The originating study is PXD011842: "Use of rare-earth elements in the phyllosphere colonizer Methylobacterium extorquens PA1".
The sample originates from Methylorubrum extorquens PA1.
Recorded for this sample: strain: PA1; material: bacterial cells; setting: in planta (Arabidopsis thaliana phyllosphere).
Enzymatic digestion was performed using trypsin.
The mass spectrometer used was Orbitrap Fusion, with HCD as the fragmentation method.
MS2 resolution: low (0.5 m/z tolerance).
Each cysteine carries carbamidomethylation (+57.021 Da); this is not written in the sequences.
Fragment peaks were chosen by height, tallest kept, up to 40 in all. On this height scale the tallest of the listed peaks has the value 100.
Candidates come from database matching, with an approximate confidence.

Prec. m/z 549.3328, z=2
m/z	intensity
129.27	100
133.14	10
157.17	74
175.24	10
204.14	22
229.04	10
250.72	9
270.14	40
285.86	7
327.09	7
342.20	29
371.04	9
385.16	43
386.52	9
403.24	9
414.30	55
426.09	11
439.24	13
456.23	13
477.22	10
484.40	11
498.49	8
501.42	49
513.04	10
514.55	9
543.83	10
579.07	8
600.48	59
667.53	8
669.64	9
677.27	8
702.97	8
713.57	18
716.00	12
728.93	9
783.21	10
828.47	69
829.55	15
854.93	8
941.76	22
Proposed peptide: [Carbamyl]-IIDIVSPIGK
Confidence: 0.85
Other contenders: something else, probability 0.15
Molecular formula: C50H88N12O15
Calculated mass: 1096.6492 Da
Precursor neutral mass: 1096.651 Da
Order taken from the database: P7-I8, G9-K10
Assignments:
y2+	204.14
y4+	414.30
y5+	501.42
y6+	600.48
y7+	713.57
y8+	828.47
y9+	941.76
b1+	157.17
b2+	270.14
b3+	385.16
b4+	498.49
y5-NH3+	484.40
b6-NH3+	667.53
a1+	129.27
y8+ M+1	829.55